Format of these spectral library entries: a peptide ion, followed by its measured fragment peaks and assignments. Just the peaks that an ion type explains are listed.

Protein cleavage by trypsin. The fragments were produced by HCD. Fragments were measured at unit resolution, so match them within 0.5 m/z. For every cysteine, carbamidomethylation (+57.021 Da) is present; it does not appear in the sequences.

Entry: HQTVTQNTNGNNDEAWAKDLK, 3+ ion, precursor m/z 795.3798
(266.04 100) [b2]
(574.31 81) [y5]
(260.18 76) [y2]
(466.20 69) [b4]
(695.31 66) [b6]
(760.41 60) [y6]
(549.24 56) [b5-H2O]
(159.08 55) [W immonium]
(831.44 54) [y7]
(809.32 51) [b7]
(147.11 50) [y1]
(375.16 46) [y3]
(503.30 38) [y4]
(367.14 38) [b3]
(567.16 34) [b5]
(448.17 34) [b4-H2O]
(1075.47 33) [y9]
(677.31 31) [b6-H2O]
(1360.58 30) [y12]
(960.47 29) [y8]
(1189.55 25) [y10]
(810.34 22) [b7 13C]
(696.27 20) [b6 13C]
(832.36 20) [y7 13C]
(892.41 19) [b8-H2O]
(761.39 19) [y6 13C]
(1361.54 19) [y12 13C]
(961.41 19) [y8 13C]
(1076.45 18) [y9 13C]
(248.06 18) [b2-H2O]
(1474.59 17) [y13]
(349.12 17) [b3-H2O]
(575.19 17) [y5 13C]
(438.23 16) [a4]
(541.30 16) [b10²⁺]
(1024.37 16) [b9]
(910.37 16) [b8]
(792.27 15) [b7-NH3]
(467.14 15) [b4 13C]
(942.43 14) [y8-H2O]
(455.63 14) [b8²⁺]
(485.19 14) [y4-H2O]
(357.16 13) [y3-H2O]
ID confidence: 99%

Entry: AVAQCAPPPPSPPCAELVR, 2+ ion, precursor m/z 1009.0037
(1416.63 100) [y13]
(1319.57 48) [y12]
(1222.57 46) [y11]
(611.74 45) [y11²⁺]
(1417.62 44) [y13 13C]
(941.48 34) [y8]
(708.76 30) [y13²⁺]
(660.27 24) [y12²⁺]
(1125.50 22) [y10]
(1320.59 20) [y12 13C]
(1223.58 16) [y11 13C]
(942.50 11) [y8 13C]
(1487.64 11) [y14]
(1126.58 10) [y10 13C]
(563.20 8) [y10²⁺]
(844.38 8) [y7]
(1028.44 7) [y9]
(1647.70 7) [y15]
(171.07 7) [b2]
(1488.67 5) [y14 13C]
(242.11 5) [b3]
(1399.66 4) [y13-NH3]
(1400.56 3) [y13-NH3 13C]
(1302.53 3) [y12-NH3]
(387.14 3) [y3]
(1205.50 3) [y11-NH3]
(514.60 3) [y9²⁺]
(530.13 3) [b5]
(502.25 3) [a5]
ID confidence: 99%

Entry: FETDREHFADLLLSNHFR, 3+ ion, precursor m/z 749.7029
(624.64 100) [b10²⁺]
(773.36 58) [y6]
(660.21 49) [y5]
(915.33 42) [b7]
(886.45 40) [y7]
(1248.46 29) [b10]
(458.05 26) [b7²⁺]
(567.22 24) [b9²⁺]
(249.05 24) [a2]
(1114.50 23) [y9]
(887.45 21) [y7 13C]
(999.51 20) [y8]
(681.14 20) [b11²⁺]
(1185.52 17) [y10]
(531.76 16) [b8²⁺]
(778.30 16) [b6]
(774.27 14) [y6 13C]
(573.25 13) [y4]
(916.34 12) [b7 13C]
(322.01 12) [y2]
(459.19 11) [y3]
(756.23 11) [y6-NH3]
(661.23 10) [y5 13C]
(1332.52 10) [y11]
(615.68 9) [b10-H2O²⁺]
(175.04 9) [y1]
(986.42 7) [y16²⁺]
(500.40 6) [y8²⁺]
(277.11 6) [b2]
(1115.57 6) [y9 13C]
(1186.54 6) [y10 13C]
(737.82 5) [b12²⁺]
(1000.67 5) [y8 13C]
ID confidence: 99%